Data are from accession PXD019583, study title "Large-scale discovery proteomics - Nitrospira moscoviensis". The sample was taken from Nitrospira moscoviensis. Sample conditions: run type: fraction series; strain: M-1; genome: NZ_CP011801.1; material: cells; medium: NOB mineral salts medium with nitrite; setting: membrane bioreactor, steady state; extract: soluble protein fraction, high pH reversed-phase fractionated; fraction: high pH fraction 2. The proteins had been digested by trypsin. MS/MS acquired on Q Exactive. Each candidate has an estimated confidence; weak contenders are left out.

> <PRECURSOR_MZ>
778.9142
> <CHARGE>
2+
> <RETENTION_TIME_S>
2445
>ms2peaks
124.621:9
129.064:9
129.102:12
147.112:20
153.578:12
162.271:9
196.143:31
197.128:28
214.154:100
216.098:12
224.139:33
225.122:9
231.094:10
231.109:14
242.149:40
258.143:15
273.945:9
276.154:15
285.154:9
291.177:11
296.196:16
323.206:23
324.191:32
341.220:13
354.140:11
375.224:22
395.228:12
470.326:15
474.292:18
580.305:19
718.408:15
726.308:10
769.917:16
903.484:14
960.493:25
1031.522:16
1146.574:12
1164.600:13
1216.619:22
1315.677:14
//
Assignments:
y1 147.112
y2 276.154
y3 375.224
y4 474.292
y9 903.484
y10 960.493
y11 1031.522
y13 1216.619
y14 1315.677
b2 242.149
b3 341.220
y1-H2O 129.102
y2-H2O 258.143
b2-H2O 224.139
b2-NH3 225.122
b3-H2O 323.206
b3-NH3 324.191
b4-NH3 395.228
b6-NH3 580.305
b13-H2O 1164.600
a2 214.154
p-H2O^2 769.917
int. AG 129.064
int. VAN 285.154
Putative peptide: QIVANAGGEGSVVVEK (0.99)
Formula: C66H113N19O24
Theoretical neutral mass: 1555.8206 Da
Share of listed intensity explained: 70%
Bond coverage: 9 of 15
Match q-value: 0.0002
Protein match: Chaperonin GroEL (groEL, A0A0K2G9S5)
Protein's organism: Nitrospira moscoviensis
Precursor neutral mass: 1555.814 Da
Order taken from the database: Q1-I2, A4-N5, G8-V12